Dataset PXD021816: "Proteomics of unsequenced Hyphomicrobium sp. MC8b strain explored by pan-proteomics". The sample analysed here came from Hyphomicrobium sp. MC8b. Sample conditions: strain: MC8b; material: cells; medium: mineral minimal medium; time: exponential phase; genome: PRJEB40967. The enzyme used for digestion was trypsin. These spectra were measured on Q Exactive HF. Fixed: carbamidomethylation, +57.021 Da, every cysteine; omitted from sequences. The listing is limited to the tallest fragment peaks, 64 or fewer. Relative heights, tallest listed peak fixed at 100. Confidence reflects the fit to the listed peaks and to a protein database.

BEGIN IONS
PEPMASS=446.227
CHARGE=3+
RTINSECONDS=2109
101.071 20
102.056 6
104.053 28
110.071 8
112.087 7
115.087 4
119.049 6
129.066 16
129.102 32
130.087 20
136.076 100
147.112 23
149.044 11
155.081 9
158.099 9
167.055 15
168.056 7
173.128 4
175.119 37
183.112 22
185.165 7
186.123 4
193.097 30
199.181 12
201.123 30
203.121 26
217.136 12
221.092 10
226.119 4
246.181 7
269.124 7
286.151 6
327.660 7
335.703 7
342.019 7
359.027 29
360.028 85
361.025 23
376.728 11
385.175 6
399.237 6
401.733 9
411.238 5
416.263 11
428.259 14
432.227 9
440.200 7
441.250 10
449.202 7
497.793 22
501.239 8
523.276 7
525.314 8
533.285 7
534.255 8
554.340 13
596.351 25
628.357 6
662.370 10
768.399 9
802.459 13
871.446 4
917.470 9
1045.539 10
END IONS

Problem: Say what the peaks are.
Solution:
* 147.112 = y1 +K
* 432.227 = y4 +PGM
* 802.459 = y7 +TRL
* 401.733 = y7++
* 1045.539 = y10 +GAD
* 523.276 = y10++
* 129.066 = b2 +AG
* 129.102 = y1-H2O
* 130.087 = y1-NH3
* 101.071 = a2
* 104.053 = imm. M
* 112.087 = imm. R-NH3
* 136.076 = imm. Y

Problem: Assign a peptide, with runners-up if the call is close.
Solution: AGYGADTRLPGMK
Match confidence: 0.99

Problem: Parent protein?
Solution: Isoquinoline 1-oxidoreductase, beta subunit (SAMN04488557_2727, A0A1I7NQ50, Hyphomicrobium facile), residues 242 to 254.

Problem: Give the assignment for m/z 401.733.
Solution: The peak at m/z 401.733 is assigned to y7++, which represents the last 7 residues (TRLPGMK), charge 2+.

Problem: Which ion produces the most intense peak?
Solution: Identity of m/z 136.076: imm. Y - the immonium ion of tyrosine.

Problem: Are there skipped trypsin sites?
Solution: Total missed: 1 (after R8).